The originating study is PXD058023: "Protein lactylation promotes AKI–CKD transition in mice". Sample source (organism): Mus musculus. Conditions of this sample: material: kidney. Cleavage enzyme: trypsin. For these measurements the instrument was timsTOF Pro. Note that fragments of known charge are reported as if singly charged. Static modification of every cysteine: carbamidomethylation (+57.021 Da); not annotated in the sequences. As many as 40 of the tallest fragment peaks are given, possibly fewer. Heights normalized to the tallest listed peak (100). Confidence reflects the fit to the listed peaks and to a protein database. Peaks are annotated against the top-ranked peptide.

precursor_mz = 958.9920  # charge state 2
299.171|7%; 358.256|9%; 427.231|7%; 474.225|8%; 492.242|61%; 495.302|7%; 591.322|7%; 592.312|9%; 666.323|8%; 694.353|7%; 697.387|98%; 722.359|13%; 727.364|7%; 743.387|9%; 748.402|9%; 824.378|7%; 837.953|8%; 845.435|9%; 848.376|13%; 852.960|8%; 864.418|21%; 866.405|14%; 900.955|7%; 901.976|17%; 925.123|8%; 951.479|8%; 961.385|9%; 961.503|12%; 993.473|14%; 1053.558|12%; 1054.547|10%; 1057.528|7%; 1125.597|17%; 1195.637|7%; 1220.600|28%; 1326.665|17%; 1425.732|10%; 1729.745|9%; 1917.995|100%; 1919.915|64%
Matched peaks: 697.387 y(6) | 1053.558 y(9) +ENI | 1195.637 y(11) +AA | 1326.665 y(12) +M | 1425.732 y(13) +V | 901.976 y(15)^2 +YK[hydroxyisobutyryl] | 492.242 b(3) +NYK[hydroxyisobutyryl] | 591.322 b(4) +V | 722.359 b(5) +M | 864.418 b(7) +AA | 993.473 b(8) +E | 1220.600 b(10) +NI
Top candidate: NYK[hydroxyisobutyryl]VMAAENIPENPLK
ID confidence: very weak, 30%
Lower-ranked matches: none of these - moderate, 70%
Precursor neutral mass: 1915.969 Da